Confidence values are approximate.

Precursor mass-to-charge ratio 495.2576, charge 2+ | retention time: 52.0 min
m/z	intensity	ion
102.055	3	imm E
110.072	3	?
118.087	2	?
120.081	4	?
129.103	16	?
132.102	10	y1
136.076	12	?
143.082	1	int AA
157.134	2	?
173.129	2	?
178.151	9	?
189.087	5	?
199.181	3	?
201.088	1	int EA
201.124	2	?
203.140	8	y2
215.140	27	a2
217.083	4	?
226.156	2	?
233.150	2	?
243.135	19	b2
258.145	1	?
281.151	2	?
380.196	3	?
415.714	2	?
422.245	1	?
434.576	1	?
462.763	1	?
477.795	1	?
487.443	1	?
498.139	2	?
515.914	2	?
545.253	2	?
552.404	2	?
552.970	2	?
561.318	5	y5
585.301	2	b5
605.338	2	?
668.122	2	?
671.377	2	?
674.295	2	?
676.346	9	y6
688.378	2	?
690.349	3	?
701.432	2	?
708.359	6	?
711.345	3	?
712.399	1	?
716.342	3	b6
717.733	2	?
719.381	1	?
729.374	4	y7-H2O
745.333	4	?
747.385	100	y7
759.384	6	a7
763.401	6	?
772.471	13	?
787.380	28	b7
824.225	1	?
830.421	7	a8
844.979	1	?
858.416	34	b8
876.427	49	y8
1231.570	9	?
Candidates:
* LEADRMAAL - almost certain, 99%
Modified residues: none
Elemental formula: C41H72N12O14S
Calculated monoisotopic mass: 988.5012 Da
Precursor error: -0.5 ppm
Explained intensity: 67%
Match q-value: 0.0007
Order not fixed by the main ion series: none

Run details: The origin of the sample is Homo sapiens. Recorded for this sample: strain: ECN90 beta-cell line; material: pancreatic beta cells; treatment: interferon-alpha; fraction: even HPLC fractions pool. Enzyme field: none; sample not digested. The instrument in this experiment was Q Exactive HF.